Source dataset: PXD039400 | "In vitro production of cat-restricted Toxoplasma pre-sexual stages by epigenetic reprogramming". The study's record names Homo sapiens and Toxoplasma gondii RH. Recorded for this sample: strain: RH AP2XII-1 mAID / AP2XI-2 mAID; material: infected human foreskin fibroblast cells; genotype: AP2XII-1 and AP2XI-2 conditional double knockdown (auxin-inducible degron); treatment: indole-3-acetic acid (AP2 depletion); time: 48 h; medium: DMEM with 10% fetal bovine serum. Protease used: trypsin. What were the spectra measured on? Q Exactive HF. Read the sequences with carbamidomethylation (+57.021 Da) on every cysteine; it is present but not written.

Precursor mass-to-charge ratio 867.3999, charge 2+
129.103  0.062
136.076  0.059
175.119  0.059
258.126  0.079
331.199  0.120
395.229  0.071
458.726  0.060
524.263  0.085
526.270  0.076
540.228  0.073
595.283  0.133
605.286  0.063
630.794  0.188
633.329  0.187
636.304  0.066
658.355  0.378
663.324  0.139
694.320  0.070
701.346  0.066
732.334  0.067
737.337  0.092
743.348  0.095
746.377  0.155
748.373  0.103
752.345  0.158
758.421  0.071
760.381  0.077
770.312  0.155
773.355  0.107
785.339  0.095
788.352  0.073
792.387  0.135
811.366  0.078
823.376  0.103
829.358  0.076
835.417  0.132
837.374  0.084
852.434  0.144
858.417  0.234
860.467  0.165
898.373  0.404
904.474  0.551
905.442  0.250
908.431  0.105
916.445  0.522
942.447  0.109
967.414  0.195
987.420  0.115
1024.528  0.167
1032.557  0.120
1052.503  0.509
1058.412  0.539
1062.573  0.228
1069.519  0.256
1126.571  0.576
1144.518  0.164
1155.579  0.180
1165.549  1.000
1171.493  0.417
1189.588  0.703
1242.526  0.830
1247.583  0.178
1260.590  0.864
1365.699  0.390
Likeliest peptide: ETN(deam)GAAHFLEHMTFK
Posterior probability: 0.95
Lower-ranked matches: none close
Modified residues: deamidation on N3
Molecular formula: C77H112N20O24S
Calculated mass: 1732.7879 Da
Error: -1.5 ppm
Matched intensity: 19%
Cleavages seen: 8 of 14
Observed mass: 1732.785 Da
Residues whose order the peaks leave open: E1-T2, N3-A6, T13-K15
Matched peaks:
- y_1-H2O, 129.103
- y_3, 395.229
- y_4, 526.270
- y_9²⁺, 595.283
- y_5, 663.324
- y_13-H2O²⁺, 743.348
- y_13²⁺, 752.345
- b_14-H2O²⁺, 785.339
- y_6, 792.387
- b_8, 829.358
- y_7, 905.442
- b_9, 942.447
- y_8, 1052.503
- y_9, 1189.588